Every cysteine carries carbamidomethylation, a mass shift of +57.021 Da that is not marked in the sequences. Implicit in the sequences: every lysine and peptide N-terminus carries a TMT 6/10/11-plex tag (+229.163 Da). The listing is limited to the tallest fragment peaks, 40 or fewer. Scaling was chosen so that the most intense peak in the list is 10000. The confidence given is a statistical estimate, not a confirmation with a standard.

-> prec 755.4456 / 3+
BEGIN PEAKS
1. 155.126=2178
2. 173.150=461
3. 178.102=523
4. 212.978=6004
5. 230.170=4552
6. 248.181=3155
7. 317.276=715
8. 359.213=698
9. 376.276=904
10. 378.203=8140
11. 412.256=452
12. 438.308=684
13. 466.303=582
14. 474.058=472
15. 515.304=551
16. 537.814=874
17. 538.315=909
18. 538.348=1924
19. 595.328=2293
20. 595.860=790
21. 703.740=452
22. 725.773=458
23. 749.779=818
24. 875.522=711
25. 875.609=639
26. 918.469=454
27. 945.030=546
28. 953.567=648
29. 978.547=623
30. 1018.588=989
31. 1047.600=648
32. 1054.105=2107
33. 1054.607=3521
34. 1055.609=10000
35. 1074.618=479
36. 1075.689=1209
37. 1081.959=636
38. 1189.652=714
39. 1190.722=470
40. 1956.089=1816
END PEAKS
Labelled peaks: cleaved tag (230.170), b(1) (359.213), y(1) (376.276), y(4)²⁺ (438.308), b(3) (515.304), b(6)²⁺ (537.814), b(6)²⁺ isotope (538.315), y(6)²⁺ (538.348), b(7)²⁺ (595.328), y(7)²⁺ (595.860), precursor-NH3³⁺ (749.779), y(10)²⁺ (875.522), y(4) (875.609), b(12)²⁺ (945.030), y(12)²⁺ (953.567), b(6) (1074.618), y(6) (1075.689), b(7) (1189.652), y(7) (1190.722)
Potential peptides:
1) EGVSKDDAEAAKK (almost certain, 99%)
Elemental formula: C87[13C]16H174N20[15N]4O31
Calculated monoisotopic mass: 2263.3195 Da
Error: -2.0 ppm
Intensity explained: 32%
Residues whose order the peaks leave open: G2-V3, S4-D6, A8-E9, A10-K12

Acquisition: Sampled organism(s): Synechococcus elongatus PCC 7942 = FACHB-805. Sample conditions: strain: PCC 7942; method: TMT labelling, nanoLC-MS/MS Q Exactive HF-X, HCD DDA; mixed conditions: uninduced, 2 h induced, 4 h induced degron system (3 replicates each). Proteins were digested with trypsin.